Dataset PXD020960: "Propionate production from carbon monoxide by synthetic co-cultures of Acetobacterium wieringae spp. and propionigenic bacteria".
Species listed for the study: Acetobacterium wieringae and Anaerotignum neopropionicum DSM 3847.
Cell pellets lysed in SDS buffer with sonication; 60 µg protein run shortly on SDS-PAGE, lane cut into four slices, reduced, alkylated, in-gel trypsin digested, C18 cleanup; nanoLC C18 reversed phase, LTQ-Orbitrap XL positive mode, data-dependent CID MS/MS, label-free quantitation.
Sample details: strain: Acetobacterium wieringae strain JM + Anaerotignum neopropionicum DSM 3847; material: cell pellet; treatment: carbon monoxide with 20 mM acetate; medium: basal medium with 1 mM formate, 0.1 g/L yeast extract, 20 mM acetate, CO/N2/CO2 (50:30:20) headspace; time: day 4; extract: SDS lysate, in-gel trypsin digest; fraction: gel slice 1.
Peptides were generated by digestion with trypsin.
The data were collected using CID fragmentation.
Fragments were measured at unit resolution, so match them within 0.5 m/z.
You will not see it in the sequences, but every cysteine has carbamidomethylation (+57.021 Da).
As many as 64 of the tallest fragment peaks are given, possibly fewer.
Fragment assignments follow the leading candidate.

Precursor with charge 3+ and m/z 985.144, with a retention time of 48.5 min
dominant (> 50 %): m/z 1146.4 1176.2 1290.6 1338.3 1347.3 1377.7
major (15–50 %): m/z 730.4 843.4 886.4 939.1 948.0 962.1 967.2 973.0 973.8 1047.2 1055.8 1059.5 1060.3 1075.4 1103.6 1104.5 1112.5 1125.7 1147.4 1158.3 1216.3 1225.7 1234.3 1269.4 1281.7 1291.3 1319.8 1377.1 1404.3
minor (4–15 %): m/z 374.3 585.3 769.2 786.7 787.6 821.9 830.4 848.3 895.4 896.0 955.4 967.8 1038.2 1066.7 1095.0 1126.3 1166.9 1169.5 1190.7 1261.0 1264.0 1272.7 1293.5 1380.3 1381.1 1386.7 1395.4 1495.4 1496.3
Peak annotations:
* 1347.3 = b25^2+
* 1176.2 = y21^2+
* 1290.6 = b24^2+
* 1338.3 = b25-H2O^2+
* 1146.4 = y10
* 1225.7 = y22^2+
* 1404.3 = b26^2+
* 1281.7 = b24-H2O^2+
* 730.4 = y6
* 1234.3 = b23^2+
* 1112.5 = b21^2+
* 948.0 = b18^2+
* 843.4 = y7
* 1075.4 = y19^2+
* 1103.6 = b21-H2O^2+
* 1377.1 = y25^2+
* 1319.8 = y24^2+
* 1055.8 = b20^2+
* 1059.5 = y9
* 1125.7 = y20^2+
* 1147.4 = y10 isotope
* 1060.3 = y9 isotope
* 939.1 = b18-H2O^2+
* 1269.4 = y23^2+
* 787.6 = b15^2+
* 1169.5 = b22^2+
* 1293.5 = y11
* 895.4 = b17-H2O^2+
* 585.3 = b6-H2O
* 821.9 = b16-H2O^2+
* 848.3 = y15^2+
* 374.3 = y3
Candidate sequences: {"SIDTSVTTGLM(+15.99)HQADSFSSELNEIINK": 0.99}
Modified residues: oxidation on M11
Chemical formula: C124H201N33O48S
Calculated monoisotopic mass: 2952.4022 Da
Bonds covered: 19 of 26
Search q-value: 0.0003
Measured neutral mass: 2952.410 Da
Order not fixed by the main ion series: S1-I2, G9-H12, Q13-D15, S19-E20